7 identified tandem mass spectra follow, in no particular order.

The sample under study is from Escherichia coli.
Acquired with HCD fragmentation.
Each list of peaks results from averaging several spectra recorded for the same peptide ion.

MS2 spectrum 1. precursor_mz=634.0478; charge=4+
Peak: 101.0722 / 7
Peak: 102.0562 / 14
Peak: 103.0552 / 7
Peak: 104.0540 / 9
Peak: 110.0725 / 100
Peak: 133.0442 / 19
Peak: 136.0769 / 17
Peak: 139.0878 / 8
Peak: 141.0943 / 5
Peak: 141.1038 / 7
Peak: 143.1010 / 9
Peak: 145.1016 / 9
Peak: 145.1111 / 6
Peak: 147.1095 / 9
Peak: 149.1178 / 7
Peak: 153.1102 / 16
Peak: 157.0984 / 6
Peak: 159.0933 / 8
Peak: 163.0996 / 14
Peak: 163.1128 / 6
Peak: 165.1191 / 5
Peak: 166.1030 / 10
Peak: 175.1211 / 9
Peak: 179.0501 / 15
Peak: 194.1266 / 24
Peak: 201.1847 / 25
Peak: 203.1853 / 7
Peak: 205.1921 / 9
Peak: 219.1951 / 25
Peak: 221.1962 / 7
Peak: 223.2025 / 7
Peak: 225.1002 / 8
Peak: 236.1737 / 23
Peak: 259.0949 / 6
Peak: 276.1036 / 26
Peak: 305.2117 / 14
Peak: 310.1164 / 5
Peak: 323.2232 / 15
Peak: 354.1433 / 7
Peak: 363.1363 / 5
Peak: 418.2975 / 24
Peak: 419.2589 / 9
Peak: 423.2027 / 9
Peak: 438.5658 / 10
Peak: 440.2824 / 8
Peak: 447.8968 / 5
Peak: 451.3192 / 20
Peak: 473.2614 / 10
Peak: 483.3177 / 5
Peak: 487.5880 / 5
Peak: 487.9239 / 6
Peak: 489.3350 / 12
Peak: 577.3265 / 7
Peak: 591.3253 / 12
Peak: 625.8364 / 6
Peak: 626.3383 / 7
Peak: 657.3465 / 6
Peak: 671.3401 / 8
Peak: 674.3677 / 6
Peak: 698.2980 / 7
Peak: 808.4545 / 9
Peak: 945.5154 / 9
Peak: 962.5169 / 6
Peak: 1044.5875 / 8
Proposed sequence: (itraq8)-LAFGDHVHC(cam)FFAEPTHSPC(cam) [99%]
Mods: an iTRAQ 8-plex tag on the N-terminus, carbamidomethylation on C9 and carbamidomethylation on C19; Chemical formula: C107[13C]7H161N30[15N]O31S2; Explained intensity: 41%
Peaks accounted for: 102.0562 imm(E), 110.0725 imm(H), 133.0442 imm(C(cam)), 179.0501 y_1, 276.1036 y_2, 305.2117 intact tag, 310.1164 GDH internal, 363.1363 y_3, 418.2975 b_1, 423.2027 PTHS internal, 447.8968 b_9^3, 473.2614 b_6^2, 489.3350 b_2, 591.3253 b_8^2, 671.3401 b_9^2, 698.2980 y_6, 808.4545 b_5, 945.5154 b_6, 1044.5875 b_7

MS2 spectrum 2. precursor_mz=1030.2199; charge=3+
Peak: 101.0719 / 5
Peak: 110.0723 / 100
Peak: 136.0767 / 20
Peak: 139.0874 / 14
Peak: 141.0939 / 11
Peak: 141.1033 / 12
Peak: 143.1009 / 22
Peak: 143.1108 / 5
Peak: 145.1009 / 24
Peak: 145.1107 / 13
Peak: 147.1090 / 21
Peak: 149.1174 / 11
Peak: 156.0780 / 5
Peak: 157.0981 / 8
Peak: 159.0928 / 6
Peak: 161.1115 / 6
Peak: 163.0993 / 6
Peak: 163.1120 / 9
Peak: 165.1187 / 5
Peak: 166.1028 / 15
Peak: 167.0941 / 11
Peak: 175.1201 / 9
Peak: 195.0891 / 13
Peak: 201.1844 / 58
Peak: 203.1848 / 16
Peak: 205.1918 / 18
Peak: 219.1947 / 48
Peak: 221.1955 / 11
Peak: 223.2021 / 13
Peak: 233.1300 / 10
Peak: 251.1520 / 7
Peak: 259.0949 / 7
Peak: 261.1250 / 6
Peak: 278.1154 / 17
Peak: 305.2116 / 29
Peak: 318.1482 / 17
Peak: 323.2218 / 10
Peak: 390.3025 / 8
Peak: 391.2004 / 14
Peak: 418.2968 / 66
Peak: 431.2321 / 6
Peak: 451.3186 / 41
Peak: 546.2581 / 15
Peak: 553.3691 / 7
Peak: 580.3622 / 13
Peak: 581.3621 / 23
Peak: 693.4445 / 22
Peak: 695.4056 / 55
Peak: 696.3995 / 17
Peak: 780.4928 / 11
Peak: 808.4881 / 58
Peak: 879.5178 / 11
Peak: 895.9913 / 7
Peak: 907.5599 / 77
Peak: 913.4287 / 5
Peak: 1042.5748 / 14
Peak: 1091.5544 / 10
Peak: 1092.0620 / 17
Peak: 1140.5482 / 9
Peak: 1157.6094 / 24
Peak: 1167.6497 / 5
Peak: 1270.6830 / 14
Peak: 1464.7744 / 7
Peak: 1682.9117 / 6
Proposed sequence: (itraq8)-LYNIVPYGIDATGHIDYADLEK(itraq8) [99%]
Mods: an iTRAQ 8-plex tag on the N-terminus and an iTRAQ 8-plex tag on K22; Chemical formula: C128[13C]14H218N32[15N]2O42; Explained intensity: 64%
Peaks accounted for: 110.0723 imm(H), 136.0767 imm(Y), 167.0941 GH-28 internal, 195.0891 GH internal, 233.1300 PY-28 internal, 251.1520 HI internal, 261.1250 PY internal, 278.1154 YN internal, 305.2116 intact tag, 318.1482 PYG internal, 390.3025 a_1, 391.2004 YNI internal, 418.2968 b_1, 431.2321 PYGI internal, 451.3186 y_1, 546.2581 PYGID internal, 553.3691 a_2, 580.3622 y_2, 581.3621 b_2, 693.4445 y_3, 695.4056 b_3, 696.3995 b_3 M+1, 780.4928 a_4, 808.4881 b_4, 879.5178 y_5, 907.5599 b_5, 1042.5748 y_6, 1091.5544 y_17^2, 1092.0620 y_17^2 M+1, 1157.6094 y_7, 1270.6830 y_8, 1464.7744 y_10

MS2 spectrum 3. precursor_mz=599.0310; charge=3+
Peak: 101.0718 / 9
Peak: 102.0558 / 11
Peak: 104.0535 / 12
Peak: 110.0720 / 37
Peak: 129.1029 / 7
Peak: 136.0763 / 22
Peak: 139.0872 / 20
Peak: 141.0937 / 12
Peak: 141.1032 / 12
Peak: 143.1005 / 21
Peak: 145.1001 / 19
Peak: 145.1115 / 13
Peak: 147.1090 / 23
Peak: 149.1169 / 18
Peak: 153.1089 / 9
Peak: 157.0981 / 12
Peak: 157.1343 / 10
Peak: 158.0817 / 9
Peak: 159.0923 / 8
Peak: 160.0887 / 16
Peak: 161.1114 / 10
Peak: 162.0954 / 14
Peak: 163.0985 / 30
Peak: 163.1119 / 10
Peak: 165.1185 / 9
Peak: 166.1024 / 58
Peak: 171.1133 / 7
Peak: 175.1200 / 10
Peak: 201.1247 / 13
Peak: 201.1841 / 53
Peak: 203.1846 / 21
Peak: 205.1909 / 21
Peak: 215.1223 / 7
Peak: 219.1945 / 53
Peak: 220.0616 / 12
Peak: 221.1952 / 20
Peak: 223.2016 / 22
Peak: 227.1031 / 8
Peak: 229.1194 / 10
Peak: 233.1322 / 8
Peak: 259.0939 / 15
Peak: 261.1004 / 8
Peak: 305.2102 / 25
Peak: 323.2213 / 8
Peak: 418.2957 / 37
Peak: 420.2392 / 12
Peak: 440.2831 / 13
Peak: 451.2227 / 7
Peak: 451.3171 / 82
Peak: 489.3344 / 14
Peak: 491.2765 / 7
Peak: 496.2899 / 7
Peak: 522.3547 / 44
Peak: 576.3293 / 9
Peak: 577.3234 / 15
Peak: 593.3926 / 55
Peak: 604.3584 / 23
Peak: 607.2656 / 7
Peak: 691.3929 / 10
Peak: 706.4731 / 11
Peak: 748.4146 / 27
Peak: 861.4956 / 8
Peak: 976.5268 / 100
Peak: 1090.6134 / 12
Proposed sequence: (itraq8)-LADSGLN(deam)IIAAK(itraq8) [99%]
Mods: an iTRAQ 8-plex tag on the N-terminus, deamidation on N7 and an iTRAQ 8-plex tag on K12; Chemical formula: C66[13C]14H139N19[15N]2O24; Explained intensity: 35%
Peaks accounted for: 305.2102 intact tag, 418.2957 b_1, 451.3171 y_1, 489.3344 b_2, 522.3547 y_2, 593.3926 y_3, 604.3584 b_3, 691.3929 b_4, 706.4731 y_4, 748.4146 b_5, 861.4956 b_6, 976.5268 b_7

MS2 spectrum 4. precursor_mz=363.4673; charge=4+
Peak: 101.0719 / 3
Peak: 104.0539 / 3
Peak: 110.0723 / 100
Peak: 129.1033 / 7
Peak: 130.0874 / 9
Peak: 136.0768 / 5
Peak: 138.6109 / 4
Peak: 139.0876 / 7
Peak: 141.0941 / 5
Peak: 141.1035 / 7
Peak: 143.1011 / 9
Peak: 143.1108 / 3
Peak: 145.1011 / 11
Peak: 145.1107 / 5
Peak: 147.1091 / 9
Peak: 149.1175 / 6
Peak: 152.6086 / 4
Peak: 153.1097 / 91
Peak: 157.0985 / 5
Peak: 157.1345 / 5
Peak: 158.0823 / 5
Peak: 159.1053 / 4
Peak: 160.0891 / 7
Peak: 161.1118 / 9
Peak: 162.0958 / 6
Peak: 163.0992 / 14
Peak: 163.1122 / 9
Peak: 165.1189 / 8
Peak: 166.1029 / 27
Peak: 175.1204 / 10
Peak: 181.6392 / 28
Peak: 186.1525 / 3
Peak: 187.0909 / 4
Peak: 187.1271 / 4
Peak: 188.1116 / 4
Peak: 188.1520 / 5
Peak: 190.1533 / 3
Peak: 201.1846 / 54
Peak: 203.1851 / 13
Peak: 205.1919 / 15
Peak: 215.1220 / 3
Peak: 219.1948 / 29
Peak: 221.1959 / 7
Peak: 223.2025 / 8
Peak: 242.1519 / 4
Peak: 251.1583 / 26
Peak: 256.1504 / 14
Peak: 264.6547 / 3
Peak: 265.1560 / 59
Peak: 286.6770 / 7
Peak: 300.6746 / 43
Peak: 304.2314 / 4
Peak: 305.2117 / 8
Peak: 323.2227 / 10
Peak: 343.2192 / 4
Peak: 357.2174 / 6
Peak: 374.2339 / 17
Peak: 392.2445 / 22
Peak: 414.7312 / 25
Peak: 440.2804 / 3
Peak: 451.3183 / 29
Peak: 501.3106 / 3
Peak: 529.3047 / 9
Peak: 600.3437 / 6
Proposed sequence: (itraq8)-SHALN(deam)ATK(itraq8) [99%]
Mods: an iTRAQ 8-plex tag on the N-terminus, deamidation on N5 and an iTRAQ 8-plex tag on K8; Chemical formula: C49[13C]14H107N17[15N]2O19; Explained intensity: 37%
Peaks accounted for: 110.0723 imm(H), 256.1504 b_2-18^2, 265.1560 b_2^2, 300.6746 b_3^2, 305.2117 intact tag, 357.2174 b_4^2, 392.2445 b_1, 414.7312 b_5^2, 451.3183 y_1, 501.3106 a_2, 529.3047 b_2, 600.3437 b_3

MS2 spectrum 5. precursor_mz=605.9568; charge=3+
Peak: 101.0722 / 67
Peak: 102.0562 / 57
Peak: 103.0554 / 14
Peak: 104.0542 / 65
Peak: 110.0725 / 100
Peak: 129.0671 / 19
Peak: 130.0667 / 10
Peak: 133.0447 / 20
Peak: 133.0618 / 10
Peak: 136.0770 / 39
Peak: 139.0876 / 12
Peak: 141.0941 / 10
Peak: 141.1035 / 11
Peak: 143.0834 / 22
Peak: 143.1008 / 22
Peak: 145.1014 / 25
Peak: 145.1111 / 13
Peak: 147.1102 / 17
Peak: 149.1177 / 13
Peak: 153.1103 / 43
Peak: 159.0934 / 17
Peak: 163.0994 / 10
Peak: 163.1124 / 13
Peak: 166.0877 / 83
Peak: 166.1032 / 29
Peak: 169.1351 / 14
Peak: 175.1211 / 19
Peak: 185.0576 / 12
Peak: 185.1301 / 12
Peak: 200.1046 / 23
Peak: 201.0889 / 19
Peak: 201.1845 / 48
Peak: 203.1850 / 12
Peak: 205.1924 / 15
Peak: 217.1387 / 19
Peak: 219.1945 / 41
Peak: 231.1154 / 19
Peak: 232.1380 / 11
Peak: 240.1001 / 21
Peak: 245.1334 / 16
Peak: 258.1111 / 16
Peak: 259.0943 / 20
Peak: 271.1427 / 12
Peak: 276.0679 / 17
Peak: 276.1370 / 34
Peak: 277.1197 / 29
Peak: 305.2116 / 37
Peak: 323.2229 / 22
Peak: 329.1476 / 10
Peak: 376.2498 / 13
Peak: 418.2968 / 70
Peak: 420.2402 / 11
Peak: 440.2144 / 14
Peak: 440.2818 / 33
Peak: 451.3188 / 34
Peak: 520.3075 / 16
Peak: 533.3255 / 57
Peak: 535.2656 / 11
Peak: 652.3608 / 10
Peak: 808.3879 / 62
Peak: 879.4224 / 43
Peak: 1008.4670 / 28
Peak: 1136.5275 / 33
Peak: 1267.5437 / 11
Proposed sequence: (itraq8)-LDC(cam)DAEQMIAAQF [99%]
Mods: an iTRAQ 8-plex tag on the N-terminus and carbamidomethylation on C3; Chemical formula: C70[13C]7H122N19[15N]O26S2; Explained intensity: 42%
Peaks accounted for: 101.0722 imm(Q), 102.0562 imm(E), 104.0542 imm(M), 133.0447 imm(C(cam)), 166.0877 y_1, 271.1427 AAQ internal, 276.1370 y_2-18, 277.1197 y_2-17, 305.2116 intact tag, 329.1476 AEQ internal, 418.2968 b_1, 533.3255 b_2, 808.3879 b_4, 879.4224 b_5, 1008.4670 b_6, 1136.5275 b_7

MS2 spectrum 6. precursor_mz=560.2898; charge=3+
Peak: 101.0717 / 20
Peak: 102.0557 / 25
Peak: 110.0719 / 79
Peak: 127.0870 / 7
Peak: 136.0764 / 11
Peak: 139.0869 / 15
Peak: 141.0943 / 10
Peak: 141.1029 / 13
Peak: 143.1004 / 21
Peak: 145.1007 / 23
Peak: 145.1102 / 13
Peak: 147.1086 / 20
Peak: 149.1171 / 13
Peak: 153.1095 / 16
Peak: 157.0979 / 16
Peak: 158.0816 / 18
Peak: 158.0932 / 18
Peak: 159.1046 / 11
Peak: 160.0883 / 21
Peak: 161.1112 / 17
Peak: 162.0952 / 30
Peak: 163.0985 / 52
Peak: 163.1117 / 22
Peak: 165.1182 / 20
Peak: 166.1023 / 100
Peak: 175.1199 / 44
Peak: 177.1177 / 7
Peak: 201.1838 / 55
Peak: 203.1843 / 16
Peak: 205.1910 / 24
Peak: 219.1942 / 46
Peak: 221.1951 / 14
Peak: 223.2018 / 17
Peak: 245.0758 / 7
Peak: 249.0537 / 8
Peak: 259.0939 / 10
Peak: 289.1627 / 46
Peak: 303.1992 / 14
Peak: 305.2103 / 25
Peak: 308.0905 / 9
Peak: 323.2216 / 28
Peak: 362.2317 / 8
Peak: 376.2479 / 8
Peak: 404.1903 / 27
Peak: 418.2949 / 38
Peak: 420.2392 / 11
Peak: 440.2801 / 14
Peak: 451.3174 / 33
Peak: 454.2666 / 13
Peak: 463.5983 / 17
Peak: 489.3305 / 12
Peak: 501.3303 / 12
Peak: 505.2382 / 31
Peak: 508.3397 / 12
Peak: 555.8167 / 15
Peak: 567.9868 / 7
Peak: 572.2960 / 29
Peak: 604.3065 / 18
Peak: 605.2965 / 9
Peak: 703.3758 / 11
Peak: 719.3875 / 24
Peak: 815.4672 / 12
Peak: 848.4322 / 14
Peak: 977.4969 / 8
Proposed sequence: (itraq8)-LADDEQVVTN(deam)GGR [99%]
Mods: an iTRAQ 8-plex tag on the N-terminus and deamidation on N10; Chemical formula: C62[13C]7H115N20[15N]O27; Explained intensity: 26%
Peaks accounted for: 101.0717 imm(Q), 102.0557 imm(E), 158.0932 y_1-17, 175.1199 y_1, 289.1627 y_3, 305.2103 intact tag, 404.1903 y_4, 418.2949 b_1, 489.3305 b_2, 505.2382 y_5, 604.3065 y_6, 703.3758 y_7, 719.3875 b_4, 848.4322 b_5

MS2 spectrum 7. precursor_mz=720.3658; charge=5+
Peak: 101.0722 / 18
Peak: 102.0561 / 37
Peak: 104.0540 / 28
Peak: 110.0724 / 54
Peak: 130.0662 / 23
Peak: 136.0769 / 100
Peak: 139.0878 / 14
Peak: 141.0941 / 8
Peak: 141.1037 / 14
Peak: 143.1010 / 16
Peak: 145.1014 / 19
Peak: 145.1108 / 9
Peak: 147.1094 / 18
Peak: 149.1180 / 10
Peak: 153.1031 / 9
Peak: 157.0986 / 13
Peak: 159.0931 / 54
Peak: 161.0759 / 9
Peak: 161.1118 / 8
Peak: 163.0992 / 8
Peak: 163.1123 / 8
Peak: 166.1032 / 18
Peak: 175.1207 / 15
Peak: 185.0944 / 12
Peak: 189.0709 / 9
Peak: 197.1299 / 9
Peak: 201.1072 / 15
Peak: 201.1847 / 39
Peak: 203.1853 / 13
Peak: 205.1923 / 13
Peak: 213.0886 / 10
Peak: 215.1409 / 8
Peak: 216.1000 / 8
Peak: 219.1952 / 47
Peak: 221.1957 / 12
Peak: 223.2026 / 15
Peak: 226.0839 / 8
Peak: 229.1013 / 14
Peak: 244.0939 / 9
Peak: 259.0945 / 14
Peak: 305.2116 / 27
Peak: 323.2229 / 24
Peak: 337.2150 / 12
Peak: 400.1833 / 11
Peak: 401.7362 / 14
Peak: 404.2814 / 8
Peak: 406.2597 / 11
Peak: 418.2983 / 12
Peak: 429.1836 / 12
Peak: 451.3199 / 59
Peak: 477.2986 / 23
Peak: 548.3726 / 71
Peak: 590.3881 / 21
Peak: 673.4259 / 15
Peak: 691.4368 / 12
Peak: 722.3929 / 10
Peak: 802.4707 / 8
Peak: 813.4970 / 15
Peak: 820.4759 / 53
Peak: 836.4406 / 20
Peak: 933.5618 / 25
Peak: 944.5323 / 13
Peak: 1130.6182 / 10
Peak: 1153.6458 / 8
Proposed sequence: (itraq8)-TALTELYGMENPSSQPMAELWMGAHPK(itraq8) [99%]
Mods: an iTRAQ 8-plex tag on the N-terminus and an iTRAQ 8-plex tag on K27; Chemical formula: C145[13C]14H249N39[15N]2O47S3; Explained intensity: 66%
Peaks accounted for: 101.0722 imm(Q), 102.0561 imm(E), 104.0540 imm(M), 110.0724 imm(H), 136.0769 imm(Y), 157.0986 PS-28 internal, 159.0931 imm(W), 161.0759 GM-28 internal, 185.0944 PS internal, 189.0709 GM internal, 197.1299 LT-18 internal, 201.1072 PM-28 internal, 215.1409 LT internal, 216.1000 SQ internal, 226.0839 EN-18 internal, 229.1013 PM internal, 244.0939 EN internal, 305.2116 intact tag, 400.1833 PSSQ internal, 406.2597 b_1, 429.1836 PMAE internal, 451.3199 y_1, 477.2986 b_2, 548.3726 y_2, 590.3881 b_3, 673.4259 b_4-18, 691.4368 b_4, 722.3929 y_10^2, 802.4707 b_5-18, 813.4970 y_5, 820.4759 b_5, 836.4406 y_12^2, 933.5618 b_6, 944.5323 y_6, 1130.6182 y_7, 1153.6458 b_8